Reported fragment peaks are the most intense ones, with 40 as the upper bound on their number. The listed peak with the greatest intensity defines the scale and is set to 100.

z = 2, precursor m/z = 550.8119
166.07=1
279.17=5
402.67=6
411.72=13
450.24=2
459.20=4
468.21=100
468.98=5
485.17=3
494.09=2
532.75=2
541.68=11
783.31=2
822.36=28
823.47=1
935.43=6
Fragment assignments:
166.07  y_1+
279.17  y_2+
822.36  b_5+
935.43  b_6+
541.68  parent-H2O++
823.47  b_5+ isotope
Best candidate: [TMTpro]-SLSTELF 0.70
Neutral mass: 1099.609 Da

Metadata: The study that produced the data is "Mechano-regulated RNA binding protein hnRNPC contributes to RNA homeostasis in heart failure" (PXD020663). The biological source of the sample is Homo sapiens. Peptides were produced with trypsin as the protease. Acquisition: CID on Orbitrap Fusion Lumos. Fragment tolerance: 0.5 m/z.